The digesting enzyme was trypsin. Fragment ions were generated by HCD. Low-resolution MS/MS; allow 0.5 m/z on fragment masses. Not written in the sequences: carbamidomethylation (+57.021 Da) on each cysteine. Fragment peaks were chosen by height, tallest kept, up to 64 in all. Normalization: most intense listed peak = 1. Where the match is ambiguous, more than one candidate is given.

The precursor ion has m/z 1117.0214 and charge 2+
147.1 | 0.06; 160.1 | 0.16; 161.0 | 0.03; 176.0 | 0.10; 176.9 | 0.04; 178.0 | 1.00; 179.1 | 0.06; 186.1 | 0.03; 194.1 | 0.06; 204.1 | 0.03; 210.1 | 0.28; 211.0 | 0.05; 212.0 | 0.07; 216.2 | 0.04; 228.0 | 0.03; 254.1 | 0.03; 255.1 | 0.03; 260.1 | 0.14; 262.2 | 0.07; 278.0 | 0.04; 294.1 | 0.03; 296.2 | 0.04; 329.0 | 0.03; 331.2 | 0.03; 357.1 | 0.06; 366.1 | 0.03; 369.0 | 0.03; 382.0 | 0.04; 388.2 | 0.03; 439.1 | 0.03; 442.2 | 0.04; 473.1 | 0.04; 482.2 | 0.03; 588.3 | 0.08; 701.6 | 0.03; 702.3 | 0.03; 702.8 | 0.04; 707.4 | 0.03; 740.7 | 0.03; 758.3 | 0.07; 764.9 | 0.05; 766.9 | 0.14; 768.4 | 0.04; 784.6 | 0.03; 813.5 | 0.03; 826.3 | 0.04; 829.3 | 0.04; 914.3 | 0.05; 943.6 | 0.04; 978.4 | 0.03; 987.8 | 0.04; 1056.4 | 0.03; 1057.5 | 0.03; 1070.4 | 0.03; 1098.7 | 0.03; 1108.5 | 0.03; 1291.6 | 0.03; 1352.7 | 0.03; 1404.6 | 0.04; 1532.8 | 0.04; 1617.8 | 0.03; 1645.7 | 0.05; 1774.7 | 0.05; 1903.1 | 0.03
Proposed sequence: SQGSTEDDRQGENQIEQALK (prob. 99%)
Calculated monoisotopic mass: 2232.0254 Da
Precursor mass error: +1.3 ppm
Termini: one end was not made by the enzyme
Residues whose order the peaks leave open: S1-Q2, G3-D7, R9-E12
Peak annotations:
y1: 147.1
y2: 260.1
y3: 331.2
y5: 588.3
y6: 701.6
y8: 943.6
y12 2+: 707.4
y13 2+: 764.9
b2: 216.2
b13: 1404.6
b14 2+: 766.9
b15: 1645.7
b16: 1774.7
y4-NH3: 442.2
a15: 1617.8